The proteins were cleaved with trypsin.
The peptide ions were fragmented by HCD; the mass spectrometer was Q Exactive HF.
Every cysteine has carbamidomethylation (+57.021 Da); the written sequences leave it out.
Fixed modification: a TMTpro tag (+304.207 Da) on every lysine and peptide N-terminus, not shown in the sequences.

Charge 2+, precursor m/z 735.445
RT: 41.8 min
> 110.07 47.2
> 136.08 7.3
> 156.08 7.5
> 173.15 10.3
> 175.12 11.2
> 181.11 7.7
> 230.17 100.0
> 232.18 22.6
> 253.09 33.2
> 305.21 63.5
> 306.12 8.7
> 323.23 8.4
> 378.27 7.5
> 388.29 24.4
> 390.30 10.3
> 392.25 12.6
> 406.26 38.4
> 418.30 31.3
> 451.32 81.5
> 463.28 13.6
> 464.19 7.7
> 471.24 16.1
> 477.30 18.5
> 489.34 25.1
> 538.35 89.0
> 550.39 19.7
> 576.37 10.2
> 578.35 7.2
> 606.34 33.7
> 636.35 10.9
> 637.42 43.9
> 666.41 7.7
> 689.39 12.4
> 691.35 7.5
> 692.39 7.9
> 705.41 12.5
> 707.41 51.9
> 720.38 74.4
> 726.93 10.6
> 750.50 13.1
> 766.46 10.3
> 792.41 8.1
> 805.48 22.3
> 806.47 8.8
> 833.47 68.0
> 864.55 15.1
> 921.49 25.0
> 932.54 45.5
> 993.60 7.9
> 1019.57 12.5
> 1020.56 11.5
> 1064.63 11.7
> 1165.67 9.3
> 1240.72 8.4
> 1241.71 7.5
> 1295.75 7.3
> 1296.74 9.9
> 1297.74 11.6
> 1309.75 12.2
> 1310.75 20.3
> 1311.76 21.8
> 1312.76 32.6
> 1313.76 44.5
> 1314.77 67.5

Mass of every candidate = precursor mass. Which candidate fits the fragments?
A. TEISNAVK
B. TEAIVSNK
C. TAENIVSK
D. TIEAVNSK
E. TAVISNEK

The peptide is TAENIVSK (C). How many b and y ions match? 5 for A, 6 for B, 14 for C, 6 for D and 7 for E.

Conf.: very high, 99%
Labelled peaks: y2 = 538.35, y1 = 451.32, b4 = 720.38, b5 = 833.47, cleaved tag = 305.21, b6 = 932.54, y3 = 637.42, b1 = 406.26, b3 = 606.34, a5 = 805.48, b2 = 477.30, y5 = 864.55, y4 = 750.50, b7 = 1019.57, y7 = 1064.63, parent-NH3++ = 726.93, a4 = 692.39, y6 = 993.60, a1 = 378.27, a3 = 578.35